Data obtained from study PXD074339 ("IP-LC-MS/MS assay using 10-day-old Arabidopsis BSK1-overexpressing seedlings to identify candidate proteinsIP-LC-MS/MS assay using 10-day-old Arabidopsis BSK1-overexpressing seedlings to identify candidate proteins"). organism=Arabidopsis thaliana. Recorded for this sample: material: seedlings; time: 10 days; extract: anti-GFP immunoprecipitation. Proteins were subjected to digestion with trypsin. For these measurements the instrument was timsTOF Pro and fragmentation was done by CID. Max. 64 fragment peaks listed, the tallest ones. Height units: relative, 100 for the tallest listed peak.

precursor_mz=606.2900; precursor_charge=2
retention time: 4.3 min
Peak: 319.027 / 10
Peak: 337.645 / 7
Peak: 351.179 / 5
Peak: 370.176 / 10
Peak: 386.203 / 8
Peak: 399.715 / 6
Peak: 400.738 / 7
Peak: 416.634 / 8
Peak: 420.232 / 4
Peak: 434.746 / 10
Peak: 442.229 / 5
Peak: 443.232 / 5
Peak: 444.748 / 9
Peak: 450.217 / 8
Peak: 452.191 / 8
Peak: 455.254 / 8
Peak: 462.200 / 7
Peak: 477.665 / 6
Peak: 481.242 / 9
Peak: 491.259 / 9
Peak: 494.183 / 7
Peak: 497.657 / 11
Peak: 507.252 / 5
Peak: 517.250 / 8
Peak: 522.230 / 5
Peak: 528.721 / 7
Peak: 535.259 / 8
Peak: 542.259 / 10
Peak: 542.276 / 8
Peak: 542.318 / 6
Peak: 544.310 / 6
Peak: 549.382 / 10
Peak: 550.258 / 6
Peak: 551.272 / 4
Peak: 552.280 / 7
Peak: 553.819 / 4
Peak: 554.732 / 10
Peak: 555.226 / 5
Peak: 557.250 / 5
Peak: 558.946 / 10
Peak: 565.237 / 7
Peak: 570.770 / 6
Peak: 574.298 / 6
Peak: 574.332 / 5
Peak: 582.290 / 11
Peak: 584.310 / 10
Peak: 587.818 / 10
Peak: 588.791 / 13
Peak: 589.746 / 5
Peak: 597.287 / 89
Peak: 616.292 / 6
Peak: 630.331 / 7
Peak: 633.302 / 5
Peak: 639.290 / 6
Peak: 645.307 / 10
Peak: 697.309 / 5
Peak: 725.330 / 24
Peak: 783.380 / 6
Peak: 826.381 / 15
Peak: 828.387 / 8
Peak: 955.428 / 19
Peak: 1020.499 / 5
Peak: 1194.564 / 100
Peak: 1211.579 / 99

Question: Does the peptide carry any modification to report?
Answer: No.

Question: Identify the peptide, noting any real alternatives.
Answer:
#1 QKETSSTSGMR, 99%

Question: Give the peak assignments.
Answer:
- y4+, 450.217
- y5+, 551.272
- y7+, 725.330
- y8+, 826.381
- y9+, 955.428
- y10++, 542.259
- b3+, 386.203
- b5+, 574.298
- b5-NH3+, 557.250
- prec-H2O++, 597.287
- prec+, 1211.579